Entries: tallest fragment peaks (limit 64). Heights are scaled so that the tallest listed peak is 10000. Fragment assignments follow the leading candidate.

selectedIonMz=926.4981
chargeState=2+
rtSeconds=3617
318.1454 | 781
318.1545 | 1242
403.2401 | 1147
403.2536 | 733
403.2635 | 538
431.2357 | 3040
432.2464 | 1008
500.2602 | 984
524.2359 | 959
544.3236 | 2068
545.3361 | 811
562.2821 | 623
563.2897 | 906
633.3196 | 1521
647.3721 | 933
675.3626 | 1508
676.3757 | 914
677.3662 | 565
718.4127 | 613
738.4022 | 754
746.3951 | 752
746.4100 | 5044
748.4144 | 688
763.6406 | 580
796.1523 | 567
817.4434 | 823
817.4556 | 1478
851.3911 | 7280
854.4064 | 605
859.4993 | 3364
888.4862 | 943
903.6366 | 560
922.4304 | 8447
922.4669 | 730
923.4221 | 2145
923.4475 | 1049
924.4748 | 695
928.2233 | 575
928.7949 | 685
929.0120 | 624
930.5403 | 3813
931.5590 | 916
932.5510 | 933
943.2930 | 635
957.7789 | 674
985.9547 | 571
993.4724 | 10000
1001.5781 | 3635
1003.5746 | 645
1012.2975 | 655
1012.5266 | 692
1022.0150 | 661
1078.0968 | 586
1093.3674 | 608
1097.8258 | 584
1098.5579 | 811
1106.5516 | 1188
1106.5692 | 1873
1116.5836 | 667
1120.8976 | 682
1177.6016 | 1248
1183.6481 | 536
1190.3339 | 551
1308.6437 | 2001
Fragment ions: 993.4724 y(8), 922.4304 y(7), 851.3911 y(6), 746.4100 b(7), 930.5403 b(9), 1001.5781 b(10), 859.4993 b(8), 923.4221 y(7) iso1, 544.3236 b(5), 1308.6437 y(11), 1106.5692 y(9), 675.3626 b(6), 1177.6016 y(10), 923.4475 y(7) iso1, 932.5510 b(9) iso2, 931.5590 b(9) iso1, 676.3757 b(6) iso1, 545.3361 b(5) iso1
Putative peptide: LGFILMAIAAPTEYWR
Match confidence: 90%
Next best: none
Modified residues: none
Calculated monoisotopic mass: 1850.9753 Da
Share of listed intensity explained: 60%
Bond coverage: 6 of 15
Neutral mass: 1850.982 Da

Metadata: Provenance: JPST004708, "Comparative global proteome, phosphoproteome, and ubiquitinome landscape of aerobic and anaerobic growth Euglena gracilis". The sample was taken from Euglena gracilis. Recorded for this sample: strain: NIES-48; material: cells; treatment: aerobic; medium: nitrogen-free modified Cramer-Myers medium pH 3.5; extract: K-epsilon-GG ubiquitin remnant peptide enrichment; method: timsTOF HT, 60 min gradient, DDA. Digestion of the proteins employed trypsin.